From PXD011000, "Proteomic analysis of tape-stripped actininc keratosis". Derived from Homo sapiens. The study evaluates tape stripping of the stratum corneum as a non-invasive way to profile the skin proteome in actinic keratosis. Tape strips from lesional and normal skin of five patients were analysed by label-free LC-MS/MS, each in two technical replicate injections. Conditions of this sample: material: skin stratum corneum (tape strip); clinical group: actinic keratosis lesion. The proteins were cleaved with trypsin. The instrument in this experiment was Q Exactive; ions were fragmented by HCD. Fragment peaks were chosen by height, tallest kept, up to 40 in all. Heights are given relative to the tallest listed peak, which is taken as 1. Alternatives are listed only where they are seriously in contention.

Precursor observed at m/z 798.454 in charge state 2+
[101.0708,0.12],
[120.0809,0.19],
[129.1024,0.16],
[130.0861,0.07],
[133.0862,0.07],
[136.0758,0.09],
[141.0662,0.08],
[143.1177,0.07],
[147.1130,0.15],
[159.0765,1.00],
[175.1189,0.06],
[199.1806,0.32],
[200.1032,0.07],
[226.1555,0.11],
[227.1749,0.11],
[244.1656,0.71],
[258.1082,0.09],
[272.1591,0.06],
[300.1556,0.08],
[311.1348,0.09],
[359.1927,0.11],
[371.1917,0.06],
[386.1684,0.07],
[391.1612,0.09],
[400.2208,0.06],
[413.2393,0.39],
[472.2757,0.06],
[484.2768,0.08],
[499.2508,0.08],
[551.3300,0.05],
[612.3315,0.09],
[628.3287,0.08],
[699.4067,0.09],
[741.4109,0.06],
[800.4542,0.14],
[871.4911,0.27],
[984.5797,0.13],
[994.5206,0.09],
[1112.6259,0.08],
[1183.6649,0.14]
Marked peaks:
ion	m/z
internal TG	159.0765
y2	244.1656
b3	413.2393
internal II-CO	199.1806
y9	871.4911
y1-H2O	129.1024
y1	147.1130
y12	1183.6649
y8	800.4542
y10	984.5797
Q immonium	101.0708
y3	359.1927
y2-H2O	226.1555
internal II	227.1749
y7	699.4067
b10-NH3	994.5206
b5	612.3315
internal TG-H2O	141.0662
y11	1112.6259
b4	484.2768
y1-NH3	130.0861
internal AQ	200.1032
a1	143.1177
y4	472.2757
Sequence: (+57.02)-LLEAQIATGGIIDPK (confidence 0.50) / LLE(+57.02)AQIATGGIIDPK (confidence 0.40)
These differ only in where the modification sits.
Taxon: Homo sapiens